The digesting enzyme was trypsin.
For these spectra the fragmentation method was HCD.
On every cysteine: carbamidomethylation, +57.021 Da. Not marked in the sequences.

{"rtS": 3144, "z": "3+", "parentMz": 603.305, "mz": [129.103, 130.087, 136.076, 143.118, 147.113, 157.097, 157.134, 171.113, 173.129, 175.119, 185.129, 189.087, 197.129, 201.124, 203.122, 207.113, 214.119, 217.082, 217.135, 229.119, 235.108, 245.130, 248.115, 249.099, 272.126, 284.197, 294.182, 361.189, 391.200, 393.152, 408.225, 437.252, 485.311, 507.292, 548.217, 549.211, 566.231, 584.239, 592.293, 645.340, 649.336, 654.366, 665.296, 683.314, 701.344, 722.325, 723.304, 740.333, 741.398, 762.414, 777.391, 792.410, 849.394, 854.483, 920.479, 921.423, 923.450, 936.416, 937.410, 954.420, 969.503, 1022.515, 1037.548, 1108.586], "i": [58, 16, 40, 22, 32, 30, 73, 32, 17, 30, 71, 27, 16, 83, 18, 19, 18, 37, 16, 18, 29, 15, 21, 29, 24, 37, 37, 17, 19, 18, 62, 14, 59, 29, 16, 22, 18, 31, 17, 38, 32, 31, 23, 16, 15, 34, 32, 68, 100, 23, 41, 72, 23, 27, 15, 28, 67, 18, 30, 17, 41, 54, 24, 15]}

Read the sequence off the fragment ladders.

A neutral mass of 1806.893 Da follows from the precursor at m/z 603.305 with charge 3+.

y ions in order from the C-terminus, measured from water plus a proton (19.018):
y1 147.113: +128.095 = K
y2 294.182: +147.069 = F
y3 408.225: +114.043 = N
y4 507.292: +99.067 = V
y5 654.366: +147.074 = F
y6 741.398: +87.032 = S
y7 854.483: +113.085 = L/I
y8 969.503: +115.020 = D
Mass difference, last y ion to MH+: 838.40 = a gap, not read here

b series | from N-terminus | start H+ (1.007):
b? 584.239: +583.232 = a gap, not read here
b? 683.314: +99.075 = V
b? 740.333: +57.019 = G
b? 954.420: +214.087 = a mass that would fit D + V

Across the two ladders, b 740.333 to the complement of y 969.503: 99.07 = V

Sequence with mass gaps: <gap 583.232>VGVDLSFVNFK. L is written for L/I.

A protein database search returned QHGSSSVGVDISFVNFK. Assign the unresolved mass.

- QHGSSS: calculated 583.235, observed 583.232
Peptide mass: 1806.890 Da (calculated).

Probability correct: 0.99
Fragment matches: y1-H2O (129.103) | y1-NH3 (130.087) | y1 (147.113) | b2-H2O (248.115) | b2-NH3 (249.099) | internal GVD (272.126) | y2 (294.182) | internal FVN (361.189) | y3-NH3 (391.200) | b4-NH3 (393.152) | y3 (408.225) | y4 (507.292) | b6-H2O (566.231) | b6 (584.239) | y5 (654.366) | b7-H2O (665.296) | b7 (683.314) | b8-H2O (722.325) | b8-NH3 (723.304) | b8 (740.333) | y6 (741.398) | y7 (854.483) | b10-H2O (936.416) | b10-NH3 (937.410) | b10 (954.420) | y8 (969.503) | y10-NH3 (1108.586)